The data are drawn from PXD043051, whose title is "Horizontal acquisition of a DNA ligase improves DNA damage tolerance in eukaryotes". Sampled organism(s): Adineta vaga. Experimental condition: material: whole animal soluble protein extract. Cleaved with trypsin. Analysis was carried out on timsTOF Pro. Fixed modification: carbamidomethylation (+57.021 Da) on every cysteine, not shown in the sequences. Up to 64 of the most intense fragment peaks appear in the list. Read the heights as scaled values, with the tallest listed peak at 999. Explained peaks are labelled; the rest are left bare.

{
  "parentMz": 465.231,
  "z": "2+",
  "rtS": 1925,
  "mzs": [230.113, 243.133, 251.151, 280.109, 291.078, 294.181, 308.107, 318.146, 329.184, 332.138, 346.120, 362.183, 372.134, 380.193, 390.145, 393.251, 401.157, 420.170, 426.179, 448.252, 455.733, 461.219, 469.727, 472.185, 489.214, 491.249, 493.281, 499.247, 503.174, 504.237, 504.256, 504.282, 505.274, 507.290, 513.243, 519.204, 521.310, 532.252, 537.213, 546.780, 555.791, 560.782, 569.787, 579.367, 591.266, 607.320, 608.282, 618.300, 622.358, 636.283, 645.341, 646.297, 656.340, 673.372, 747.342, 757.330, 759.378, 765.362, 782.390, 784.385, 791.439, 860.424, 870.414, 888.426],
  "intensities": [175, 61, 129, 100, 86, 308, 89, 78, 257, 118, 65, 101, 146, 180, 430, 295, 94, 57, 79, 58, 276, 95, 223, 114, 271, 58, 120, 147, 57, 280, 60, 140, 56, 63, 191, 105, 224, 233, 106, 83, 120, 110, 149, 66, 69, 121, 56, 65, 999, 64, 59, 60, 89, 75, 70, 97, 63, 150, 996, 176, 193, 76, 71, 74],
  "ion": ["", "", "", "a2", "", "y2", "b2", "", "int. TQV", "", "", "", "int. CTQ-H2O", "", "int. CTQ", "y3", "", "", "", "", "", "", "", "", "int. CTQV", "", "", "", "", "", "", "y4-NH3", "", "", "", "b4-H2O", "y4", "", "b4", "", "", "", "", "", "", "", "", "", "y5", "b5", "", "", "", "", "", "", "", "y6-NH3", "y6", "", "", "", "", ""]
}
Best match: FCTQVFK
Probability: 98%
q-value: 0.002; Stretches of unproven order: F6-K7